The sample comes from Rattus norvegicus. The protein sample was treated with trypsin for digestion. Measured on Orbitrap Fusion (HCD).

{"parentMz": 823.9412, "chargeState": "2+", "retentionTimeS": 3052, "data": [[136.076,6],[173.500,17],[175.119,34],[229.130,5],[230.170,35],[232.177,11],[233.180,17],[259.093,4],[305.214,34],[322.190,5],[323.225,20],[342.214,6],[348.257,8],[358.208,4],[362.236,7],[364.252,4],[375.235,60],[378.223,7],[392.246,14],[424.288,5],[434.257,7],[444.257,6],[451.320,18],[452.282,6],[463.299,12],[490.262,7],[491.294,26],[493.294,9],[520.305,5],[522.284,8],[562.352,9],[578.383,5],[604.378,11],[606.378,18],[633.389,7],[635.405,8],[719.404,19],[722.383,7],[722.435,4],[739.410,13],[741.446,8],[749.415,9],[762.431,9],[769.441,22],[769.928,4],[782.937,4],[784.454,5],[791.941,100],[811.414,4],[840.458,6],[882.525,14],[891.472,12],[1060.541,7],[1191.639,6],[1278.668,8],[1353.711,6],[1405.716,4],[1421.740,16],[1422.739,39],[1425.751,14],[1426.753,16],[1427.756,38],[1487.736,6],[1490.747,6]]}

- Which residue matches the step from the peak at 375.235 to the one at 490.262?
  They sit 115.027 apart, and that matches aspartate (D) (residue mass 115.027).

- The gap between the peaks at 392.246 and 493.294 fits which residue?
  The separation is 101.048, consistent with threonine (T) at residue mass 101.048.

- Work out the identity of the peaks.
  175.119: y_1 +R
375.235: y_3 +SL
490.262: y_4 +D
392.246: b_1 +[TMTpro]-S
493.294: b_2 +T
606.378: b_3 +L
769.441: b_4 +Y
882.525: b_5 +L
358.208: y_3-NH3
1191.639: y_10-CH4SO
364.252: a_1
578.383: a_3
741.446: a_4
791.941: precursor-CH4SO(2+)
136.076: immonium Y
305.214: intact tag

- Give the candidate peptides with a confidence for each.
  [TMTpro]-STLYLQM[Oxidation]DSLR
Match confidence: secure, 99%
Alternative assignments: none in contention

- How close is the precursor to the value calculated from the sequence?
  The deviation from the calculated m/z of 823.9408 is +0.5 ppm.